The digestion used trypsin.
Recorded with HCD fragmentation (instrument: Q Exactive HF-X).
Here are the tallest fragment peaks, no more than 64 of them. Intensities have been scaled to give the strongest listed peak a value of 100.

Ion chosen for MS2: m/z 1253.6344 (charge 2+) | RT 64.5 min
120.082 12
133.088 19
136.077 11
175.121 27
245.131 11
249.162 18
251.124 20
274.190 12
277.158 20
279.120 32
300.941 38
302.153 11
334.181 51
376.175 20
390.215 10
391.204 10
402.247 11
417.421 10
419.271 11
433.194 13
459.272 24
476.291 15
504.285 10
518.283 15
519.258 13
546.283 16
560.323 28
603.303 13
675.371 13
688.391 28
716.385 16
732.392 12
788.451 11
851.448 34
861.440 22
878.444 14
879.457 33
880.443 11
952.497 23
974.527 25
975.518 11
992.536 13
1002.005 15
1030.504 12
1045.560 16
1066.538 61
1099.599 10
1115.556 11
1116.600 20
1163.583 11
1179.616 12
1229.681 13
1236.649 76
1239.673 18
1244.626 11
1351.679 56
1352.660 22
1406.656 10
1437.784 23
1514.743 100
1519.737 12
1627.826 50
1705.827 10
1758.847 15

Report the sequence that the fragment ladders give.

Precursor neutral mass is 2505.254 Da (m/z 1253.6344, charge state 2+).

y ladder from the C-terminus, baseline water + proton = 19.018:
y1 175.121: +156.103 = R
y2 274.190: +99.069 = V
y3 402.247: +128.057 = Q
y4 459.272: +57.025 = G
y5 560.323: +101.051 = T
y6 688.391: +128.068 = Q
y7 851.448: +163.057 = Y
y8 952.497: +101.049 = T
y9 1066.538: +114.041 = N
y10 1179.616: +113.078 = L/I
y11 1236.649: +57.033 = G
y12 1351.679: +115.030 = D
y13 1514.743: +163.064 = Y
y14 1627.826: +113.083 = L/I
y15 1758.847: +131.021 = M
How far from the last y ion to MH+? 747.41 = residues left unassigned

b series (read from the N-terminus; start 1.007, a proton):
b2 277.158: +276.151 = possibly L/I + Y (order not shown)
b3 334.181: +57.023 = G
b5 504.285: +170.104 = possibly A + V, or G + L/I (order not shown)
b? 879.457: +375.172 = residues left unassigned
b? 992.536: +113.079 = L/I

From b 504.285, y 1758.847 and the neutral mass: 244.14 = possibly F + P, or L/I + M (order not shown)

That gives [gap 276.151]G[gap 170.104][gap 244.14]MLYDGLNTYQTGQVR; these steps do not settle the rest. Leu and Ile weigh the same, so both are written L.

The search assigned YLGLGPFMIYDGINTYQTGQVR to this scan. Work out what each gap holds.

Gap 276.151 -> YL (276.147)
Gap 170.104 -> LG (170.106)
Gap 244.14 -> PF (244.121)
The peptide's calculated mass is 2505.236 Da.

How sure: fairly confident
Assignments:
- 175.121: y1
- 274.190: y2
- 402.247: y3
- 459.272: y4
- 560.323: y5
- 688.391: y6
- 851.448: y7
- 952.497: y8
- 1066.538: y9
- 1179.616: y10
- 1236.649: y11
- 1351.679: y12
- 1514.743: y13
- 1627.826: y14
- 1758.847: y15
- 1002.005: y17^2+
- 1030.504: y18^2+
- 1115.556: y20^2+
- 277.158: b2
- 334.181: b3
- 504.285: b5
- 879.457: b8
- 992.536: b9
- 1163.583: y21-NH3^2+
- 861.440: b8-H2O
- 974.527: b9-H2O
- 249.162: a2
- 476.291: a5
- 1244.626: precursor-H2O^2+
- 245.131: int. PF
- 251.124: int. FM-CO
- 279.120: int. FM
- 302.153: int. GPF
- 376.175: int. PFM
- 433.194: int. GPFM
- 120.082: imm(F)
- 136.077: imm(Y)